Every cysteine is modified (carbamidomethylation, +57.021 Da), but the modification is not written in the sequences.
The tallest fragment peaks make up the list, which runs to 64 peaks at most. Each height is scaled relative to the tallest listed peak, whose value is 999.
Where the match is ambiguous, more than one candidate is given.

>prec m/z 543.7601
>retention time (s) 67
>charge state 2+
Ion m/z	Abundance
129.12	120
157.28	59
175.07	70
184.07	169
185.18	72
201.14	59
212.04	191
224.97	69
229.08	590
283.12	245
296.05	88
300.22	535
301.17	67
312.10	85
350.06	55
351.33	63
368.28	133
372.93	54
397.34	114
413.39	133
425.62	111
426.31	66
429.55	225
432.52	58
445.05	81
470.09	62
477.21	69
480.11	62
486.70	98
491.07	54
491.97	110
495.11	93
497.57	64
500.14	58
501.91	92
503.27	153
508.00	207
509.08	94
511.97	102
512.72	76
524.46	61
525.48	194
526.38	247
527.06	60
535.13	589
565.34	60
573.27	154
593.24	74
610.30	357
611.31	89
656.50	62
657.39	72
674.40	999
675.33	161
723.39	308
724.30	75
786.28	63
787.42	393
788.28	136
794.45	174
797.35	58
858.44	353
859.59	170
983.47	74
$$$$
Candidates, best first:
  NNAITM(ox)NHR (prob. 99%)
Modifications: oxidation on M6
Calculated mass: 1085.5036 Da
Share of listed intensity explained: 52%
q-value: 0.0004
Species: Homo sapiens
Measured neutral mass: 1085.506 Da
Peak identities: 175.07 y1+, 312.10 y2+, 426.31 y3+, 573.27 y4+, 674.40 y5+, 787.42 y6+, 858.44 y7+, 486.70 y8++, 229.08 b2+, 300.22 b3+, 413.39 b4+, 657.39 y5-NH3+, 212.04 b2-NH3+, 283.12 b3-NH3+, 201.14 a2+, 535.13 prec-H2O++, 675.33 y5+ M+1, 788.28 y6+ M+1, 859.59 y7+ M+1

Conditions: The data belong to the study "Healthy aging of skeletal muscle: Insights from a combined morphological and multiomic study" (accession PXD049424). Taxonomy: Homo sapiens. Sample conditions: material: skeletal muscle biopsy; clinical group: healthy (no neuromuscular disorder); extract: whole tissue protein lysate, tryptic digest. Enzyme: trypsin. Spectra from Orbitrap Fusion Lumos, fragmentation method HCD. Fragment m/z values are accurate only to about 0.5.